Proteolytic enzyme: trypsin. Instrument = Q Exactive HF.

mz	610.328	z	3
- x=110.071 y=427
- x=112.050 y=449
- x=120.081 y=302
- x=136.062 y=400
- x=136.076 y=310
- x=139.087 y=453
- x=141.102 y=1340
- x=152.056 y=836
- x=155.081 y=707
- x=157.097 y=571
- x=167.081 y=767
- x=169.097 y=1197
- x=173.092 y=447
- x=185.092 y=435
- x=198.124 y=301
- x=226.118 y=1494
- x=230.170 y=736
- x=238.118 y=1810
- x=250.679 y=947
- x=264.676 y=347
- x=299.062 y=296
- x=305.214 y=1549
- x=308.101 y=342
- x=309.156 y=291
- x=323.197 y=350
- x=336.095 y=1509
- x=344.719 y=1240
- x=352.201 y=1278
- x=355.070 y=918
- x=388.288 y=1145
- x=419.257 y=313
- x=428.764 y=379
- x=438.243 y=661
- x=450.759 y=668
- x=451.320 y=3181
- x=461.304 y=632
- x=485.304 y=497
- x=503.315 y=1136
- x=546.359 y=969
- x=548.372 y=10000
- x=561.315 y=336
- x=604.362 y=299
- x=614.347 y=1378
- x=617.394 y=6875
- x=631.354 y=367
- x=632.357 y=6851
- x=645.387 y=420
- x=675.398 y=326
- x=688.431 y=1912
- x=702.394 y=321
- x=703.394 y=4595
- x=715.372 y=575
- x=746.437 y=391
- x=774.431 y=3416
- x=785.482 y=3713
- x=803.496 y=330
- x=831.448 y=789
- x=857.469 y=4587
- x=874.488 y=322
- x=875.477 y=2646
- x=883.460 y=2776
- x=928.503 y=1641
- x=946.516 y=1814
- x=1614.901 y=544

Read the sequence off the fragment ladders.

Precursor at m/z 610.328 and 3+, hence neutral mass 1827.962 Da.

y ladder (C-terminus first), start = water + proton (19.018):
y1 451.320: +432.302 = K(+304.21)
y2 548.372: +97.052 = P
y3 715.372: +167.000 = S(+79.97)
y5 883.460: +168.088 = tentatively A + P, order unknown
From the final y ion to the full peptide (MH+): 945.51 = an open gap

b ions: N-terminus first, starting mass one proton (1.007):
b2 503.315: +502.308 = tentatively P + T, after taking off the terminal +304.21, order unknown
b3 632.357: +129.042 = E
b4 703.394: +71.037 = A
b5 774.431: +71.037 = A
b6 875.477: +101.046 = T
b7 946.516: +71.039 = A

These steps get as far as <gap 502.308>EAATA<gap 168.088>S[Phospho]PK[TMTpro], leaving the gaps open.

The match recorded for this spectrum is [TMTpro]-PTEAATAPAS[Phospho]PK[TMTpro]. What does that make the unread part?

Gap 502.308 -> [TMTpro]-PT (502.308)
Gap 168.088 -> PA (168.090)
The peptide's calculated mass is 1827.963 Da.

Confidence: 99%
Identified fragments:
451.320 → y1
548.372 → y2
715.372 → y3
883.460 → y5
503.315 → b2
632.357 → b3
703.394 → b4
774.431 → b5
875.477 → b6
946.516 → b7
617.394 → y3-98
688.431 → y4-98
344.719 → y4-98(2+)
785.482 → y5-98
428.764 → y6-98(2+)
485.304 → b2-18
614.347 → b3-18
857.469 → b6-18
928.503 → b7-18
604.362 → a3
675.398 → a4
746.437 → a5
141.102 → internal AP-28
155.081 → internal AT-18
169.097 → internal AP
173.092 → internal AT
336.095 → internal PAS[Phospho]
305.214 → whole tag